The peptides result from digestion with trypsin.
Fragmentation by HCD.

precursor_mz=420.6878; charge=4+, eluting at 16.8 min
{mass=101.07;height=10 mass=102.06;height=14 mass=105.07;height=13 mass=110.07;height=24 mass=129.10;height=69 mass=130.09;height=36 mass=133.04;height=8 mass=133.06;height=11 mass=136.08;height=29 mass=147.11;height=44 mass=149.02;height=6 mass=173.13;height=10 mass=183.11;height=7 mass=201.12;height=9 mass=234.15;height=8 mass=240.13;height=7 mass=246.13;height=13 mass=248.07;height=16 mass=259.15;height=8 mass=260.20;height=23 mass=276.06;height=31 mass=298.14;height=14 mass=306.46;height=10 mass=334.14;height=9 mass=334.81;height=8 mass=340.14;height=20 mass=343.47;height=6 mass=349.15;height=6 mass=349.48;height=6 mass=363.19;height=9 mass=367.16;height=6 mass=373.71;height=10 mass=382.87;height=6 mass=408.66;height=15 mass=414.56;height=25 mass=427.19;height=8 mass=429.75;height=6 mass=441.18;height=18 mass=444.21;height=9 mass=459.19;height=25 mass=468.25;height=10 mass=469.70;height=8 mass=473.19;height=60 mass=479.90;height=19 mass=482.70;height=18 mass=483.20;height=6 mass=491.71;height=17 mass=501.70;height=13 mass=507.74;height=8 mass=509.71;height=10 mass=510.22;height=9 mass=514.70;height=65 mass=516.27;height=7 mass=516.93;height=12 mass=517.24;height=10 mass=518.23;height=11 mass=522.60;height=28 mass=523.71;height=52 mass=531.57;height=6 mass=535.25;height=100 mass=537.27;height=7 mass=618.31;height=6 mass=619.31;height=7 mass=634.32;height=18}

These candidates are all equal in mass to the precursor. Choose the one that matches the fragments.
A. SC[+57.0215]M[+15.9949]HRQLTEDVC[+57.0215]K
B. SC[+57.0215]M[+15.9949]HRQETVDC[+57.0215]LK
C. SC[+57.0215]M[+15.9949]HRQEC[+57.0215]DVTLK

B.

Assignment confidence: 0.95
Interpreted peaks:
imm Q	101.07
imm E	102.06
imm H	110.07
y1-H2O	129.10
y1-NH3	130.09
imm C(cam)	133.04
y1	147.11
internal TV-CO	173.13
internal TV-H2O	183.11
internal TV	201.12
b2	248.07
y2	260.20
internal DC[+57.0215]	276.06
b8+++	349.48
b6++	408.66
b7++	473.19
b8-H2O++	514.70
y4-H2O	517.24
b8++	523.71
y12+++	531.57
y4	535.25
y5	634.32